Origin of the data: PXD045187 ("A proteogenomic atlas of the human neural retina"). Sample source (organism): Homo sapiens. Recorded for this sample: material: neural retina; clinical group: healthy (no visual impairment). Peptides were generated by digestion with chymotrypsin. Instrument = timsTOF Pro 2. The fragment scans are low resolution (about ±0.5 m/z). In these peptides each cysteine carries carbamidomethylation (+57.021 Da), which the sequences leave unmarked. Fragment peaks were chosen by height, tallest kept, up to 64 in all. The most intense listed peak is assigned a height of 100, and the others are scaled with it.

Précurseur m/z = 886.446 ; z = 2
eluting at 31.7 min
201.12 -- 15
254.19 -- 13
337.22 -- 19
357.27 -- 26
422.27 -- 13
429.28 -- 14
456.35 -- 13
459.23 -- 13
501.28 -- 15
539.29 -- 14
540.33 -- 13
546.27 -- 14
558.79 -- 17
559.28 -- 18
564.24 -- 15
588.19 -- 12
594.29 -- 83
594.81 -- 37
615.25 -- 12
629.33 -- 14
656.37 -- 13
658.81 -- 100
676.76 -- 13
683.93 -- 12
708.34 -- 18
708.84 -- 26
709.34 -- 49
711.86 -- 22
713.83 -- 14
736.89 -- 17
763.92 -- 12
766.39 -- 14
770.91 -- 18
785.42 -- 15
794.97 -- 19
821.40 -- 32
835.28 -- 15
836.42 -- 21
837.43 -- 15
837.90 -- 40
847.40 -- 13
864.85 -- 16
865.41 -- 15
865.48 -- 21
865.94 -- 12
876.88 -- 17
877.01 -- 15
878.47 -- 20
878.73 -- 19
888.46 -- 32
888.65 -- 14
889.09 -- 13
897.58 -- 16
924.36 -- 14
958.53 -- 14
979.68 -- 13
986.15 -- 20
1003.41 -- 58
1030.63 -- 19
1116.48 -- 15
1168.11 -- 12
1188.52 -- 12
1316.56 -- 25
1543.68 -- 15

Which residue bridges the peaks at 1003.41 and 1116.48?
It works out to 113.07, which fits leucine or isoleucine (L/I) (residue mass 113.08).

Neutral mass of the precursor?
It is 1770.877 Da, since (m/z − 1.00728) × 2 gives that value.

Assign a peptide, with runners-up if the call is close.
{"[Acetyl]-SREMQDVDLAEVKPL": "99%"}

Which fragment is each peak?
658.81 (b11^2) | 594.29 (b10^2) | 1003.41 (b8) | 888.46 (b7) | 357.27 (y3) | 1316.56 (b11) | 1116.48 (b9) | 1543.68 (b13) | 546.27 (b4) | 656.37 (y6 or b5-18) | 456.35 (y4)